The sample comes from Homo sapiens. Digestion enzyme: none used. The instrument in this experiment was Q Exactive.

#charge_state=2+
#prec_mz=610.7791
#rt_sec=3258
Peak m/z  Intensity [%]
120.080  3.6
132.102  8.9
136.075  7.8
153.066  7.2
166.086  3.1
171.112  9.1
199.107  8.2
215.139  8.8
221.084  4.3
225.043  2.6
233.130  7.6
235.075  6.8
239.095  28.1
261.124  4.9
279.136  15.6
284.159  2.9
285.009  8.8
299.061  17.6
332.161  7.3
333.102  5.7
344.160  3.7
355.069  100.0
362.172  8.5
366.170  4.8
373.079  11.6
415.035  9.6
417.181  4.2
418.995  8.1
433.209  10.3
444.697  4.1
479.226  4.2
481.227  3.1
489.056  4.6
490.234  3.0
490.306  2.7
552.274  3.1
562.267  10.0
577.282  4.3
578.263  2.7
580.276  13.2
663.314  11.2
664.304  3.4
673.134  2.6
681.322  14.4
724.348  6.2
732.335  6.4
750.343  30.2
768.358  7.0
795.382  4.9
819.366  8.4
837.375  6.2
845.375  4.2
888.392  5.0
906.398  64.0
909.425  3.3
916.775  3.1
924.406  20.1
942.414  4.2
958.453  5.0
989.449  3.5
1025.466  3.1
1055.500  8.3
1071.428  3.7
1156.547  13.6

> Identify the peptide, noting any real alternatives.
TPYAFTSSSM(ox)L (firm, 99%)

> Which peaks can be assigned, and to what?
[(120.080, "immonium F"), (132.102, "y1"), (136.075, "immonium Y"), (171.112, "a2"), (199.107, "b2"), (215.139, "y2-CH4SO"), (279.136, "y2"), (332.161, "internal-PYA"), (344.160, "b3-H2O"), (362.172, "b3"), (366.170, "y3"), (433.209, "b4"), (479.226, "internal-PYAF"), (562.267, "b5-H2O"), (577.282, "y6-CH4SO"), (580.276, "b5"), (663.314, "b6-H2O"), (681.322, "b6"), (724.348, "y7-CH4SO"), (750.343, "b7-H2O"), (768.358, "b7"), (837.375, "b8-H2O"), (924.406, "b9-H2O"), (942.414, "b9"), (958.453, "y9-CH4SO"), (1055.500, "y10-CH4SO"), (1071.428, "b10-H2O")]

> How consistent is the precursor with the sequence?
The calculated m/z is 610.7788, so the error is +0.5 ppm.